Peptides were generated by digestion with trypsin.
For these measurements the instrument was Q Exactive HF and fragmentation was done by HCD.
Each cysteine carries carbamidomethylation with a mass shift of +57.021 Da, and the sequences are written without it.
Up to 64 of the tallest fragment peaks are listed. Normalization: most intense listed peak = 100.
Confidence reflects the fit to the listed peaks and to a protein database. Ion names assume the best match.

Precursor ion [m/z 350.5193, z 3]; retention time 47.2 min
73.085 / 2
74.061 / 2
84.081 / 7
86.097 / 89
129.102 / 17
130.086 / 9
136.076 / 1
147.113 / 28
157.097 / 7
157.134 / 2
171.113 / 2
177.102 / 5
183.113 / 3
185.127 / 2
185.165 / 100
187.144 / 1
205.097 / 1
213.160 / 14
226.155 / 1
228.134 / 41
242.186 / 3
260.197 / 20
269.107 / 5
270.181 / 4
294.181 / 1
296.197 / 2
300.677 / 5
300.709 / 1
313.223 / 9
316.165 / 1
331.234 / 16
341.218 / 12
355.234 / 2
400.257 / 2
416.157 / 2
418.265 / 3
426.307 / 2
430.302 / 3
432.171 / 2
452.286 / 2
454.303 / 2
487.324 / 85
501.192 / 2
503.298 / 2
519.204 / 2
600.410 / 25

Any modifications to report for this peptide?
No, nothing to report.

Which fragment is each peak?
147.113 (y1 +K) | 74.061 (y1++) | 260.197 (y2 +L) | 418.265 (y4 +GT) | 269.107 (b2 +MH) | 432.171 (b3 +Y) | 519.204 (b4 +S) | 129.102 (y1-H2O) | 130.086 (y1-NH3) | 242.186 (y2-H2O) | 400.257 (y4-H2O) | 501.192 (b4-H2O) | 84.081 (immonium K-NH3) | 86.097 (immonium L/I) | 136.076 (immonium Y)

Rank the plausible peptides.
MHYSIGTLK (prob. 99%)
Probably co-isolated: VIGVALK [z=2] - 213.160 (b2) | 270.181 (b3) | 331.234 (y3) | 430.302 (y4) | 487.324 (y5) | 600.410 (y6)